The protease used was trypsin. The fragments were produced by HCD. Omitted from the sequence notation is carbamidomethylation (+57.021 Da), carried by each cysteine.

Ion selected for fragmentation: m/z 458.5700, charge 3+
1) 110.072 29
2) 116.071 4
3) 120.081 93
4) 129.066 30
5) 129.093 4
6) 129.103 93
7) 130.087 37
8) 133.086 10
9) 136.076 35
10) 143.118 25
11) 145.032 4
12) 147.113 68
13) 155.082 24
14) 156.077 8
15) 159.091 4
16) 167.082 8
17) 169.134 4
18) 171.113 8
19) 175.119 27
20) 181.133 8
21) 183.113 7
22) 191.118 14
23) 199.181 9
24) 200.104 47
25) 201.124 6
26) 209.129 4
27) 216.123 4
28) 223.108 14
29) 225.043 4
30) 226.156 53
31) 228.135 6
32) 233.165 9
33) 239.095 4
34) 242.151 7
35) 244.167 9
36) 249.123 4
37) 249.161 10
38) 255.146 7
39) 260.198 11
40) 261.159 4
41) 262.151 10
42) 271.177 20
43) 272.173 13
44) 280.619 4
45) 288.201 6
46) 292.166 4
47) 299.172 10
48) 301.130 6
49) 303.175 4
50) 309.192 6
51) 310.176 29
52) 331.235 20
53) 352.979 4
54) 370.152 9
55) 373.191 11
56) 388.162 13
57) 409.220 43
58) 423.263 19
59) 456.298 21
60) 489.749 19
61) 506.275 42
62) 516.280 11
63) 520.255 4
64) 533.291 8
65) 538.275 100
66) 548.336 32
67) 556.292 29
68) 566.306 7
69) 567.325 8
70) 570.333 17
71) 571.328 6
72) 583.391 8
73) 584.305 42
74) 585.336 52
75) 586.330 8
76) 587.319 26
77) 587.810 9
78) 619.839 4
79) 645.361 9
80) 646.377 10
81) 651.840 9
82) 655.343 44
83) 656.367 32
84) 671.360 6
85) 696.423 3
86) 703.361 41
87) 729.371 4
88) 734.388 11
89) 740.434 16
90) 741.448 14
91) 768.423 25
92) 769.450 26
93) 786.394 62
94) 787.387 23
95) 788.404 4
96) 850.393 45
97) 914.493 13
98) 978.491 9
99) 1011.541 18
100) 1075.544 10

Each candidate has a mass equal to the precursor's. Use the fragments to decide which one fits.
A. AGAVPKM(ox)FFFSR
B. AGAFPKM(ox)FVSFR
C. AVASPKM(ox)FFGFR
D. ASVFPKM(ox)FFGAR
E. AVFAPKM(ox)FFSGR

A. Matches (b and y ions) = 16 for A, 6 for B, 4 for C, 3 for D and 3 for E.

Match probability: 90%
Ion assignments: 175.119 is y1, 262.151 is y2, 409.220 is y3, 556.292 is y4, 703.361 is y5, 850.393 is y6, 978.491 is y7, 489.749 is y7^2, 1075.544 is y8, 538.275 is y8^2, 587.810 is y9^2, 651.840 is y11^2, 129.066 is b2, 200.104 is b3, 299.172 is b4, 671.360 is b7, 786.394 is y6-CH4SO, 914.493 is y7-CH4SO, 1011.541 is y8-CH4SO, 506.275 is y8-CH4SO^2, 619.839 is y11-CH4SO^2, 271.177 is a4, 228.135 is int GAV, 373.191 is int PKM(ox), 120.081 is immonium F